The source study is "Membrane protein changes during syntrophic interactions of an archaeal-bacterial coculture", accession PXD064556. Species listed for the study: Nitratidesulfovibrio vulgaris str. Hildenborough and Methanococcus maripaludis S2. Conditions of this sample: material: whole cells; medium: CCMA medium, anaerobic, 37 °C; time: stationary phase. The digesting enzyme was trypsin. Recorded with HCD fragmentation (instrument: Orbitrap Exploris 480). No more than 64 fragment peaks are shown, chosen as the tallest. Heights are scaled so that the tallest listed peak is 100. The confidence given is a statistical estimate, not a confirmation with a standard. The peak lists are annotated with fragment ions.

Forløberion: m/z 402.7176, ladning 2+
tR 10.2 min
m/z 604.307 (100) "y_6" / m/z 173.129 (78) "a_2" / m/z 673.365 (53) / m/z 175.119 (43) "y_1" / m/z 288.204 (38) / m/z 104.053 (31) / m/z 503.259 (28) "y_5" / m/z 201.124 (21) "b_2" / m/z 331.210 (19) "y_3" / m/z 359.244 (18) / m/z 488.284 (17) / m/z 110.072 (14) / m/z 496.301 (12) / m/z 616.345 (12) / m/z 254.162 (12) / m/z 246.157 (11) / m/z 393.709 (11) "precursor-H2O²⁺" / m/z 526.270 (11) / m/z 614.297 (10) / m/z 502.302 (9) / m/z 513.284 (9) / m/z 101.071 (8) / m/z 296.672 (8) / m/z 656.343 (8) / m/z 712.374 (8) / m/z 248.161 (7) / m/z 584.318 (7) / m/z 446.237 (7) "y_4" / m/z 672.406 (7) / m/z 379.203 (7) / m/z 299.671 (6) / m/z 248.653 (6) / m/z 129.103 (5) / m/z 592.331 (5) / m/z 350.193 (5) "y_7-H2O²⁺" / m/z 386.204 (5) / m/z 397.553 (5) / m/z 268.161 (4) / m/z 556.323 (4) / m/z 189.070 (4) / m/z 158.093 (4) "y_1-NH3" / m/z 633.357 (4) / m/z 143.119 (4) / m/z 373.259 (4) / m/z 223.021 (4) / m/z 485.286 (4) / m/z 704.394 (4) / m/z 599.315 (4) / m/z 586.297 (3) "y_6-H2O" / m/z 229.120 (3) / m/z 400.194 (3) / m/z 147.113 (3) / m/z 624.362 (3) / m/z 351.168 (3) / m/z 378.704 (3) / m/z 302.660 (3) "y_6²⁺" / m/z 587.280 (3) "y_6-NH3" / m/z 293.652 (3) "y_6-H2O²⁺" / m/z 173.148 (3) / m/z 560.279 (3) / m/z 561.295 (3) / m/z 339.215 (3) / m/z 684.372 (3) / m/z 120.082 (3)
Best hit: SLTGDGVR (high)
Monoisotopic mass: 803.4137 Da
Mass error: +8.6 ppm
Matched intensity: 44%
Cleavages seen: 5 of 7
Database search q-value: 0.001
Protein: Aminopeptidase domain protein (DVU_1387, Q72C97)
Residues: 35-42
Measured neutral mass: 803.421 Da
Residues whose order the peaks leave open: S1-L2, G6-V7
Probably mixed in: DRAGLAQHIAR (3+), giving 246.157: y_2, 359.244: y_3, 400.194: b_4, 496.301: y_4, 584.318: b_6, 624.362: y_5, 712.374: b_7